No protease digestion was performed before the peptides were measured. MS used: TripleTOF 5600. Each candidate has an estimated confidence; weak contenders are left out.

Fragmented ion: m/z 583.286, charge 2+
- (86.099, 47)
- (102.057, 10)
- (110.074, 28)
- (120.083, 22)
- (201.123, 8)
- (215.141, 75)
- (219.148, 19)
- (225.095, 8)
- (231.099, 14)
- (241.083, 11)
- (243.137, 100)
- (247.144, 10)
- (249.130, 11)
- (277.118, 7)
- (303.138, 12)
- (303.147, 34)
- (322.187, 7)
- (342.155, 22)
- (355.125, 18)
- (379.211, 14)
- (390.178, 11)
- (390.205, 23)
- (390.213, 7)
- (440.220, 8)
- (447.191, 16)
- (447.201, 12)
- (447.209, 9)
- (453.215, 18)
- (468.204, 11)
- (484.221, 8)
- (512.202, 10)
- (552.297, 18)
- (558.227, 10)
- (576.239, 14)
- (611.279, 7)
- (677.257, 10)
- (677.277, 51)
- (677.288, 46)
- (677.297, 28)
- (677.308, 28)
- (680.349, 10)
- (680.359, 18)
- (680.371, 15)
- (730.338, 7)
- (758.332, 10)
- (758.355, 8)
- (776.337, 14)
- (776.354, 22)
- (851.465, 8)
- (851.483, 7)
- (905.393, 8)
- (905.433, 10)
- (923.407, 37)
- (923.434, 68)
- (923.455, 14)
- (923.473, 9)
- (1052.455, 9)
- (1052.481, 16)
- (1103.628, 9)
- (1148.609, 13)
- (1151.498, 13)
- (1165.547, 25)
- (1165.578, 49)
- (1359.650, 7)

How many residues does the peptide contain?
It contains 10 residues.

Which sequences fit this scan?
LEFVTEGSHF (highly likely)

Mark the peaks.
b2 243.137
a2 215.141
y8 923.434
imm. L/I 86.099
y6 677.288
y2 303.147
imm. H 110.074
b3 390.205
y7 776.354
imm. F 120.083
y8-18^2+ 453.215
y9 1052.481
y5 576.239
int. TE 231.099
y4 447.201
y3 390.178
y5-18 558.227
y8-18 905.433
imm. E 102.057
int. FV 247.144
y7-18 758.355
int. VT 201.123
int. EF 277.118